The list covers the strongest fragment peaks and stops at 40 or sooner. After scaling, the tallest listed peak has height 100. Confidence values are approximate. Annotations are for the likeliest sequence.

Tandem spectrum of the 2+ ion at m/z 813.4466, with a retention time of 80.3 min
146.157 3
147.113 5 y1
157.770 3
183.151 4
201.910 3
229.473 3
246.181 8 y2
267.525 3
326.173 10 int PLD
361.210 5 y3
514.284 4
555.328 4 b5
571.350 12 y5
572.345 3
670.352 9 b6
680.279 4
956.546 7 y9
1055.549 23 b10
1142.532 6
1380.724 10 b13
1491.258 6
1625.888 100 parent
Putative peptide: GRILDN(deam)GTVQPLDVK
Confidence: probable, 90%
Modified residues: deamidation on N6
Mass error: +0.1 ppm
Cleavages seen: 6 of 14
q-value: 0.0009
Protein's organism: Salmonella typhimurium
Measured neutral mass: 1624.879 Da
Order not shown by the fragments: G1-D5, G7-Q10, P11-L12

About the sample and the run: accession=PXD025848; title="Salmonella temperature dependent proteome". Origin (species): Salmonella enterica subsp. enterica serovar Typhimurium str. 14028S. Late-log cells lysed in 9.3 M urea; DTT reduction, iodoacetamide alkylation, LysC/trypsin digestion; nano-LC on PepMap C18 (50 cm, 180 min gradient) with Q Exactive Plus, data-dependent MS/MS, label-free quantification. Conditions of this sample: strain: 14028s (NCTC 12023); genotype: wild type; material: whole cell lysate; treatment: growth temperature 20 °C; medium: LB medium. Proteolysis was carried out with trypsin.